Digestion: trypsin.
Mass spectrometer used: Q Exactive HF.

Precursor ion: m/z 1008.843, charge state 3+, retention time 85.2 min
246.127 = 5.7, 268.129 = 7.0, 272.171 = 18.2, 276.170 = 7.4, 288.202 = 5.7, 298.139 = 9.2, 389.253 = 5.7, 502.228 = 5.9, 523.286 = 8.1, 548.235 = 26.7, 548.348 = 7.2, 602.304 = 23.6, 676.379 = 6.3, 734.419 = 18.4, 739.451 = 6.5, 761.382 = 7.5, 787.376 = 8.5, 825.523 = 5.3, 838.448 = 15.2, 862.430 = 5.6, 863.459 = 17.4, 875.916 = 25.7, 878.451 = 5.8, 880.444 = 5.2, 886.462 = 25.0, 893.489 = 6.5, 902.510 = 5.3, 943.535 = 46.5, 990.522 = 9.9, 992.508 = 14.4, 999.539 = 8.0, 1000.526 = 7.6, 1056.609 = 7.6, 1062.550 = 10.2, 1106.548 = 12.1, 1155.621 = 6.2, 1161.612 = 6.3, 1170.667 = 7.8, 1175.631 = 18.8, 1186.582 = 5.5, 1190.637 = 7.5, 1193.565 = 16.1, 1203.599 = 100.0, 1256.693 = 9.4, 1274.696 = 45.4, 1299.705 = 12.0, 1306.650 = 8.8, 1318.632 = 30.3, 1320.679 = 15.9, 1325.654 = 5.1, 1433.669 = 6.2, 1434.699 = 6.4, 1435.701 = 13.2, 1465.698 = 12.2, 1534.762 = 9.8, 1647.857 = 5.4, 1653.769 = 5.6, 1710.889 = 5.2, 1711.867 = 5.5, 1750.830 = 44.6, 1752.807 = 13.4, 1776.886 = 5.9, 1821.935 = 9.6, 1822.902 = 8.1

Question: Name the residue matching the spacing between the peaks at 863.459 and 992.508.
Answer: That is a gap of 129.049, so it matches glutamate (E) (residue mass 129.043).

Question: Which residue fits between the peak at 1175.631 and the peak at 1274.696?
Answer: The difference is 99.065, which corresponds to valine (V), residue mass 99.068.

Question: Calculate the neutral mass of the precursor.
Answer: First m/z − 1.00728, then × 3: 3023.507 Da.

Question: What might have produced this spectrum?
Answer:
- FKLPPGVYC(cam)IVPSTFDPNEEGEFLLR - 0.99

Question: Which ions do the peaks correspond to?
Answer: 288.202 (y2), 548.348 (y4), 734.419 (y6), 863.459 (y7), 992.508 (y8), 1106.548 (y9), 1203.599 (y10), 602.304 (y10²⁺), 1318.632 (y11), 1465.698 (y12), 1653.769 (y14), 1750.830 (y15), 875.916 (y15²⁺), 276.170 (b2), 389.253 (b3), 739.451 (b7), 902.510 (b8), 1062.550 (b9), 1175.631 (b10), 1274.696 (b11), 1821.935 (b16), 1186.582 (y10-NH3), 1256.693 (b11-H2O), 548.235 (internal PSTFD)

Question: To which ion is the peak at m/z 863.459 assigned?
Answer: You are looking at y7 at m/z 863.459, which corresponds to the last 7 residues (EGEFLLR), charge 1+.

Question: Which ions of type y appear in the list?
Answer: y2, y4, y6, y7, y8, y9, y10, y11, y12, y14 and y15.

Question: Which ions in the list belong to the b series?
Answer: b2, b3, b7, b8, b9, b10, b11 and b16.